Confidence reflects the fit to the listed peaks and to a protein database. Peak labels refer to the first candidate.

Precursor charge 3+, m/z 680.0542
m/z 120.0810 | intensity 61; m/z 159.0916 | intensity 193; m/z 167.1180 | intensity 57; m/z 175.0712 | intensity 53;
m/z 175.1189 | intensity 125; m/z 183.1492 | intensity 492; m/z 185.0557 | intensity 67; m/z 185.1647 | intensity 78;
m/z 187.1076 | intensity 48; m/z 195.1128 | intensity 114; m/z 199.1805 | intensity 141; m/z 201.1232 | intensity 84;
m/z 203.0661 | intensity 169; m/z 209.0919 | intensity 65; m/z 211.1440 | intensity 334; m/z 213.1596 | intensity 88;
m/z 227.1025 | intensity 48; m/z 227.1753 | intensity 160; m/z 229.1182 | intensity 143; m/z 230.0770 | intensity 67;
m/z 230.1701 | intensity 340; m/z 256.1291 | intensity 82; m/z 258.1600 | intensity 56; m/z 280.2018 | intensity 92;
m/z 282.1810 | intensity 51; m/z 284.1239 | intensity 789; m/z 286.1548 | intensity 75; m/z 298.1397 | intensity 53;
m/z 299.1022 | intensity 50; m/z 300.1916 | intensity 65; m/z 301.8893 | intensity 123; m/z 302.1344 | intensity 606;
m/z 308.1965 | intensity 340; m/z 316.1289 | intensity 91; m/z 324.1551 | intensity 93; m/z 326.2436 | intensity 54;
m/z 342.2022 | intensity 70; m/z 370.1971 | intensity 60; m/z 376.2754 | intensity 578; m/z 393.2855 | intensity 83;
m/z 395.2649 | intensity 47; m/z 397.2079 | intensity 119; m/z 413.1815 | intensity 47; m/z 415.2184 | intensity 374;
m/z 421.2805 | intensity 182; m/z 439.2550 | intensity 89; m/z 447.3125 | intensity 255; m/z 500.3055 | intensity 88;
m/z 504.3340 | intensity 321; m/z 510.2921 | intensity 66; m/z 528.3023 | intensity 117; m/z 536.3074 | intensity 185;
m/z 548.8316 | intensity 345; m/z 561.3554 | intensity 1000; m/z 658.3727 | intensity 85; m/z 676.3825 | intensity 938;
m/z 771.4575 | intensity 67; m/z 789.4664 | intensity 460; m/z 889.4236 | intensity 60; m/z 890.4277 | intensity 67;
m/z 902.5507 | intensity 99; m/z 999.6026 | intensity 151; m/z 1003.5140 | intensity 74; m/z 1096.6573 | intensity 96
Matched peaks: Imm-W at 159.0916, internal PP-CO at 167.1180, a2 at 175.0712, internal PI-CO at 183.1492, b2-H2O at 185.0557, internal VL-CO at 185.1647, internal SV at 187.1076, internal PP at 195.1128, internal LL-CO at 199.1805, internal ID-CO at 201.1232, b2 at 203.0661, internal EP-H2O at 209.0919, internal PI at 211.1440, internal VL at 213.1596, internal EP at 227.1025, internal LL at 227.1753, internal ID at 229.1182, internal DGG at 230.0770, cleaved tag at 230.1701, internal VW-CO at 258.1600, internal SVL-H2O at 282.1810, b3-H2O at 284.1239, internal VW at 286.1548, internal SVL at 300.1916, b3 at 302.1344, internal PPI at 308.1965, internal WE at 316.1289, internal EPP at 324.1551, internal VLL at 326.2436, internal IID at 342.2022, y1 at 376.2754, b4-H2O at 397.2079, internal WEP at 413.1815, b4 at 415.2184, internal PPII at 421.2805, internal PIID at 439.2550, y2 at 447.3125, y8 2+ at 500.3055, y3 at 504.3340, b5-H2O at 510.2921, b5 at 528.3023, internal PPIID at 536.3074, y9 2+ at 548.8316, y4 at 561.3554, y5-H2O at 658.3727, y5 at 676.3825, y6-H2O at 771.4575, y6 at 789.4664, y7 at 902.5507, y8 at 999.6026, y9 at 1096.6573
Peptide matches:
1. DSVLLVWEPPIIDGGAK(tmt) 0.99
Mods: a TMT 6/10/11-plex tag on K17
Matched intensity: 92%
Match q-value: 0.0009
Protein: Titin (Ttn, A2ASS6)
Observed mass: 2037.141 Da
Stretches of unproven order: D1-S2, V6-E8

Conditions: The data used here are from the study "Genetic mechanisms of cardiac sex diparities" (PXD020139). Source organism: Mus musculus. Conditions of this sample: material: heart; mixed conditions: sexes and strains or genotypes in one TMT set; fraction: 3. Digested with trypsin. The mass spectrometer used was Q Exactive HF, with HCD as the fragmentation method.